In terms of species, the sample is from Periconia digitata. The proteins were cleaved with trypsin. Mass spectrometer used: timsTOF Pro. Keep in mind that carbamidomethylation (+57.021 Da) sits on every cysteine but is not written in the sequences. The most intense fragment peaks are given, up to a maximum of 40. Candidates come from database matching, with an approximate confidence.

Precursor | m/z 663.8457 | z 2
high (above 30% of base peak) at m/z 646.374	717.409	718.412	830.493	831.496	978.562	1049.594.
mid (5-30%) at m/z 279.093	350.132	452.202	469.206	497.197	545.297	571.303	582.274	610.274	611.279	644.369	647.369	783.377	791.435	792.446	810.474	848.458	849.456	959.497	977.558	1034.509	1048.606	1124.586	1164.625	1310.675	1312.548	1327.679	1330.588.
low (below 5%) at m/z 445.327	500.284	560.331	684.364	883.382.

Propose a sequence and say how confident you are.
YDAFIASDALIK, firm, 99%

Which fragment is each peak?
279.093 is b(2) | 350.132 is b(3) | 469.206 is a(4) | 497.197 is b(4) | 610.274 is b(5) | 646.374 is y(6) | 717.409 is y(7) | 830.493 is y(8) | 883.382 is b(8) | 977.558 is y(9) | 1048.606 is y(10)
Looks chimeric with: GFFQGFVPTTAR, charge 2, m/z 664.34; its peaks: 545.297 is y(5) | 644.369 is y(6) | 783.377 is b(7) | 791.435 is y(7) | 848.458 is y(8)